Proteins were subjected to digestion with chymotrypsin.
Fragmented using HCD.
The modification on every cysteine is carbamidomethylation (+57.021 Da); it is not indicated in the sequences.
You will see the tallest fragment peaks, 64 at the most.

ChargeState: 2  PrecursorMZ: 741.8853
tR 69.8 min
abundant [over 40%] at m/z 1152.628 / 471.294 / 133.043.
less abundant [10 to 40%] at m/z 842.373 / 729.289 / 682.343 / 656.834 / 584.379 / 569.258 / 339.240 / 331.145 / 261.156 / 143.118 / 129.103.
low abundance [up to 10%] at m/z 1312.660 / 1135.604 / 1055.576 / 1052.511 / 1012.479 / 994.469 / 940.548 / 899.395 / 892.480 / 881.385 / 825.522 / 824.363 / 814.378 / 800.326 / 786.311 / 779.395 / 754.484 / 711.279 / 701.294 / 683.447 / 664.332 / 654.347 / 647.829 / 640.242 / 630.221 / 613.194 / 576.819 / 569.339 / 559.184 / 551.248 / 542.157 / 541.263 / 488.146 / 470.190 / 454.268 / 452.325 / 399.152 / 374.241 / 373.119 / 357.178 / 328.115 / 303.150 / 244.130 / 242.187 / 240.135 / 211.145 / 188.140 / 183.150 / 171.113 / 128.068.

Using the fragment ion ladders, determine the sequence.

Precursor m/z 741.8853, charge 2+, neutral mass 1481.756 Da.

y series | from C-terminus | start H2O + H+ (19.018):
y2 261.156: +242.138 = perhaps E + L/I, or K + N (order unknown)
y3 374.241: +113.085 = L/I
y4 471.294: +97.053 = P
y5 584.379: +113.085 = L/I
y6 683.447: +99.068 = V
y7 754.484: +71.037 = A
y8 825.522: +71.038 = A
y9 940.548: +115.026 = D
y10 1055.576: +115.028 = D
y11 1152.628: +97.052 = P
y12 1312.660: +160.032 = C(+57.02)
The gap from the last y ion to the whole peptide (MH+) is 170.10, which corresponds to perhaps A + V, or G + L/I (order unknown)

Reading the b ions from the N-terminus, with a proton (1.007) as the start:
b2 171.113: +170.106 = perhaps A + V, or G + L/I (order unknown)
b3 331.145: +160.032 = C(+57.02)
b ion 729.289: +398.144 = residues left unassigned
b ion 800.326: +71.037 = A
b ion 899.395: +99.069 = V
b ion 1012.479: +113.084 = L/I

From these steps alone: (170.106 Da)CPDDAAVLPL(242.138 Da). Mass does not tell L from I, so L stands for either.

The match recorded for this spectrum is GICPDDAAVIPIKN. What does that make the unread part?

- GI: calculated 170.106, observed 170.106
- KN: calculated 242.138, observed 242.138
Calculated mass 1481.755 Da; observed 1481.756 Da.

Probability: 99%
Fragment assignments: 133.043 is C(cam) immonium, 143.118 is a2, 171.113 is b2, 183.150 is internal IP-CO, 211.145 is internal IP, 242.187 is internal IK, 244.130 is y2-NH3, 261.156 is y2, 303.150 is a3, 328.115 is internal PDD, 331.145 is b3, 339.240 is internal PIK, 357.178 is internal DAAV, 373.119 is internal CPD, 374.241 is y3, 399.152 is internal PDDA, 452.325 is internal IPIK, 454.268 is y4-NH3, 470.190 is internal PDDAA, 471.294 is y4, 488.146 is internal CPDD, 569.258 is internal PDDAAV, 576.819 is y11(2+), 584.379 is y5, 640.242 is b6-H2O, 647.829 is y12-H2O(2+), 656.834 is y12(2+), 683.447 is y6, 701.294 is a7, 711.279 is b7-H2O, 729.289 is b7, 754.484 is y7, 800.326 is b8, 825.522 is y8, 881.385 is b9-H2O, 899.395 is b9, 940.548 is y9, 994.469 is b10-H2O, 1012.479 is b10, 1055.576 is y10, 1135.604 is y11-NH3, 1152.628 is y11, 1312.660 is y12